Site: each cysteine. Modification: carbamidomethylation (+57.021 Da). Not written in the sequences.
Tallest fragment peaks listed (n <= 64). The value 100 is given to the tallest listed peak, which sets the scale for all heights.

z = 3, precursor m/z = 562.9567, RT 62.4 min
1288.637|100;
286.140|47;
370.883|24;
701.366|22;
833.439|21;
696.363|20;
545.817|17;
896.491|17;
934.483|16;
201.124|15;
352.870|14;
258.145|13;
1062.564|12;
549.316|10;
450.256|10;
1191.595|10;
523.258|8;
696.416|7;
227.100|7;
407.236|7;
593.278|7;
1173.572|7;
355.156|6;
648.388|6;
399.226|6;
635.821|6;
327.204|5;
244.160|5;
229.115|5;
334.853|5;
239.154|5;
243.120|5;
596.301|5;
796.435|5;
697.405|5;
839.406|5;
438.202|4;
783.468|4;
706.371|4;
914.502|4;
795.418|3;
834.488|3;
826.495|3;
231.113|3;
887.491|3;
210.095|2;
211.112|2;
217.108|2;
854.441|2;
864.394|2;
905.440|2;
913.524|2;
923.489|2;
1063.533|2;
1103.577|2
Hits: {"DGLLPEQTHFVGFAR": "99%"}
Theoretical neutral mass: 1685.8526 Da | Explained intensity: 54% | Bonds covered: 7 of 14 | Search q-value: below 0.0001
Fragment assignments: y_11 at 1288.637; b_3 at 286.140; y_12++ at 701.366; y_7 at 833.439; y_8 at 934.483; a_3 at 258.145; y_9 at 1062.564; y_5 at 549.316; y_10 at 1191.595; y_9-NH3++ at 523.258; y_10-H2O at 1173.572; b_4 at 399.226; y_11-H2O++ at 635.821; y_10++ at 596.301; b_8 at 854.441

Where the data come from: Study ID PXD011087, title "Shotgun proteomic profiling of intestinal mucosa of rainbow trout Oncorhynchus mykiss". The specimen is from Oncorhynchus mykiss. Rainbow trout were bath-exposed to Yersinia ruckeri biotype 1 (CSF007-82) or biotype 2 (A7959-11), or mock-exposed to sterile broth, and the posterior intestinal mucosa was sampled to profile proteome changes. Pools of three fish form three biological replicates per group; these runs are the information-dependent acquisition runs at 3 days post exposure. Experimental condition: material: posterior intestinal mucosa; treatment: mock exposure (sterile tryptic soya broth); time: 3 days post exposure; extract: FASP tryptic digest. Enzyme: trypsin. The instrument was TripleTOF 5600.